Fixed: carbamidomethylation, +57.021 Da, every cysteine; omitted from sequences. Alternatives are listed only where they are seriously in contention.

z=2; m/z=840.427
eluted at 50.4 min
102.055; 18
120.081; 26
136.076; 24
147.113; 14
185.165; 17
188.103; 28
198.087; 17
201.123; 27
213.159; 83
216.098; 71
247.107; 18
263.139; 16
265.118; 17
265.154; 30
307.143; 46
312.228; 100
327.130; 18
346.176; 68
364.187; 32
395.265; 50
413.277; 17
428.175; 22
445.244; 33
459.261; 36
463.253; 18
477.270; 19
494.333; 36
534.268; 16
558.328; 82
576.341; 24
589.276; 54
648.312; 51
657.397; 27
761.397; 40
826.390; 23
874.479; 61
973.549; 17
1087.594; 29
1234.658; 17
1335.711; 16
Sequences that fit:
1) NTETFNVLINNLCK (confident, 99%)
Intensity explained: 37%
Neutral mass: 1678.839 Da
Peak annotations: immonium E at 102.055, immonium F at 120.081, y1 at 147.113, a2 at 188.103, b2-H2O at 198.087, b2 at 216.098, y2 at 307.143, b3-H2O at 327.130, b4-H2O at 428.175, y4 at 534.268, y5 at 648.312, y6 at 761.397, y7 at 874.479, y8 at 973.549, y9 at 1087.594, y10 at 1234.658, y11 at 1335.711

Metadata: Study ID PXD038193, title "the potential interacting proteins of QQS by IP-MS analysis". The material is from Arabidopsis thaliana. Sample details: material: anthers; time: flower stage 12-15; genotype: QQS overexpression (35S:QQS-GFP); extract: anti-GFP immunoprecipitation. The proteins underwent trypsin digestion. How were the spectra acquired? On LTQ, using HCD.